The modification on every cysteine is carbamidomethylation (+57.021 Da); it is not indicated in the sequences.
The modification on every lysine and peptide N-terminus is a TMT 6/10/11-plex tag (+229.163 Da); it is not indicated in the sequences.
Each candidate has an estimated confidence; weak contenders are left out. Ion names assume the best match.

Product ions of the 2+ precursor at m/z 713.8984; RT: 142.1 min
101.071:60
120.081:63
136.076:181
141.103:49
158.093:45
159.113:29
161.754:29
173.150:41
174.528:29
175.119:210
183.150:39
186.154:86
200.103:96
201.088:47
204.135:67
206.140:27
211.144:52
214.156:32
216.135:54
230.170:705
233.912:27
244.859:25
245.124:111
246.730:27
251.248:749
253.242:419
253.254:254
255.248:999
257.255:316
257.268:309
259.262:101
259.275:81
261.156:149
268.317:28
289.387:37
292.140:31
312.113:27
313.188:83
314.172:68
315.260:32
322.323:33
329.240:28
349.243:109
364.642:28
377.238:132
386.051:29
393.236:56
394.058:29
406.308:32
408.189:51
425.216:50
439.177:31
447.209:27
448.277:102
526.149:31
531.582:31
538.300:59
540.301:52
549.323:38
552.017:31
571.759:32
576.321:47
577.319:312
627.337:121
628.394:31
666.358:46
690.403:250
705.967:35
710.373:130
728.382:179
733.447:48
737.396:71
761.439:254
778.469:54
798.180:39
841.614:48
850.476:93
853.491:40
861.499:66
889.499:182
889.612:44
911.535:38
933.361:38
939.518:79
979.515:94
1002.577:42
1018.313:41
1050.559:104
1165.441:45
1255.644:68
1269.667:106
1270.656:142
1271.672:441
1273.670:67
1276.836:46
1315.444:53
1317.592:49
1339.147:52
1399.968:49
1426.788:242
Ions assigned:
| m/z | ion |
|---|---|
| 175.119 | y1 |
| 425.216 | y3 |
| 538.300 | y4 |
| 666.358 | y5 |
| 737.396 | y6 |
| 850.476 | y7 |
| 979.515 | y8 |
| 1050.559 | y9 |
| 377.238 | b1 |
| 448.277 | b2 |
| 577.319 | b3 |
| 690.403 | b4 |
| 761.439 | b5 |
| 889.499 | b6 |
| 1002.577 | b7 |
| 158.093 | y1-NH3 |
| 245.124 | y2-NH3 |
| 408.189 | y3-NH3 |
| 349.243 | a1 |
| 549.323 | a3 |
| 733.447 | a5 |
| 861.499 | a6 |
| 1426.788 | prec |
| 313.188 | int LAQ |
| 314.172 | int AEL |
| 101.071 | immonium Q |
| 120.081 | immonium F |
| 136.076 | immonium Y |
| 230.170 | whole tag |
First choice: FAELAQLYSR - 0.99
Modifications: only the fixed ones | Chemical formula: C63[13C]4H104N15[15N]O18 | Calculated mass: 1425.7819 Da | Matched intensity: 36% | Backbone bonds with an ion: 8 of 9 | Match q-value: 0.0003 | Measured neutral mass: 1425.782 Da | Residues whose order the peaks leave open: Y8-S9

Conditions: Derived from Cyprinodon variegatus. Sample details: run type: fraction series; material: liver; sex: male; TMT mix: 5 ethinyl estradiol 100 ng/L pools and 5 solvent control (DMSO) pools; time: 7 days exposure. Proteins were cut into peptides with trypsin. Instrument for these spectra: LTQ Orbitrap Elite.